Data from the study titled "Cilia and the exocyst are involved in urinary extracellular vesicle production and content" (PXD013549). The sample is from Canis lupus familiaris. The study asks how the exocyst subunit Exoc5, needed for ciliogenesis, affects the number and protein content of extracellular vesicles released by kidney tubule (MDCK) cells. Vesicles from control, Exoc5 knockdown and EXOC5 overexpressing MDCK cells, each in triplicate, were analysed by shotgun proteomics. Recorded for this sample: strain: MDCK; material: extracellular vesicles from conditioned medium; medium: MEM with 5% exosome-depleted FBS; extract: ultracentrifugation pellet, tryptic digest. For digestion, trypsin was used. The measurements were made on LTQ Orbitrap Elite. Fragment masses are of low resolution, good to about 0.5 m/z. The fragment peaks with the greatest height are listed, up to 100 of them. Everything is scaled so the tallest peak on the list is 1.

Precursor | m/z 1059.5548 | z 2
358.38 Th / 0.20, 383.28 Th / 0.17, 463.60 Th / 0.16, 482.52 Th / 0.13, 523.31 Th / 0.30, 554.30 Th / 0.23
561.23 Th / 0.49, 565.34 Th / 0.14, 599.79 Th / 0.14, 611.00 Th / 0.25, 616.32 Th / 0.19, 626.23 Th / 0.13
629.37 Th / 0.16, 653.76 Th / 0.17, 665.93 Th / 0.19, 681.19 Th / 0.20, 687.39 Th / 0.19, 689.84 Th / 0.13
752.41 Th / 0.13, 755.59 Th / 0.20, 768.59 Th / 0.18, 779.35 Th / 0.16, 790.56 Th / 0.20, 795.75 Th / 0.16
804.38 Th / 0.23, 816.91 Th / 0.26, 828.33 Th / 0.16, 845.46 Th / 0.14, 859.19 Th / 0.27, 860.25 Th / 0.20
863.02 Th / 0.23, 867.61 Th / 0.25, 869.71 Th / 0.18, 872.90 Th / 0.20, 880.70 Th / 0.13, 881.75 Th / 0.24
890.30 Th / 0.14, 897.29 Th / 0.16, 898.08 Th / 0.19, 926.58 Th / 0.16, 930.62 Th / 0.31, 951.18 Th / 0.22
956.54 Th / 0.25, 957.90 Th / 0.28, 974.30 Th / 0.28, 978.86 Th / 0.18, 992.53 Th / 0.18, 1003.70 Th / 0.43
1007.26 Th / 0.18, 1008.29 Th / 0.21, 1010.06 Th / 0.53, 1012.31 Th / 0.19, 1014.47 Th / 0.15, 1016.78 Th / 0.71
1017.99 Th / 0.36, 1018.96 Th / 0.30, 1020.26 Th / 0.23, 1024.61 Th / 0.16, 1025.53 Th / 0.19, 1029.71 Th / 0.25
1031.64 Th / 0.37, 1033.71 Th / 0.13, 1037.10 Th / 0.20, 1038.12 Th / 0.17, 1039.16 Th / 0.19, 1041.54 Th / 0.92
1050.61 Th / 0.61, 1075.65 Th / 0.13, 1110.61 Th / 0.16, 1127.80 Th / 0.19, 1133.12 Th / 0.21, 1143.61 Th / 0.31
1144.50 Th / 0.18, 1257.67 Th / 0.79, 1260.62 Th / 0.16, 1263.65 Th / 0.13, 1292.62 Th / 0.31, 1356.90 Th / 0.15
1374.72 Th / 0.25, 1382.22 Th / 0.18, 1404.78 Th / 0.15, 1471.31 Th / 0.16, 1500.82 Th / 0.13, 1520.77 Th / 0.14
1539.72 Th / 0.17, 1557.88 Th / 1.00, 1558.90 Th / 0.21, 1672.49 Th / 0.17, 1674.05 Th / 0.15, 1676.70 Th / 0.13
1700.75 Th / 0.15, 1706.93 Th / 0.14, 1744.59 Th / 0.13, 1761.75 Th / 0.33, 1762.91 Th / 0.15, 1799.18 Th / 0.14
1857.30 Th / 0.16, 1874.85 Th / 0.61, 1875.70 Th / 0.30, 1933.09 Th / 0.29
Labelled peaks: {"y14+": 1557.88, "y11+": 1257.67, "b16+": 1874.85, "prec-H2O++": 1050.61, "b4+": 561.23, "b15+": 1761.75, "y8+": 930.62, "b16+ isotope": 1875.70, "y17+": 1933.09, "b8+": 974.30, "y7+": 859.19, "b12+": 1374.72, "b8-H2O+": 956.54, "y14+ isotope": 1558.90, "y14-H2O+": 1539.72, "y11++": 629.37, "y14++": 779.35, "b15+ isotope": 1762.91, "y13+": 1500.82, "b9+": 1075.65}
Assignment: [+57.0215]-KFLDGNELTLADC[+57.0215]NLLPK
Confidence in the match: leaning
Not ruled out: K[+57.0215]FLDGNELTLADC[+57.0215]NLLPK (doubtful)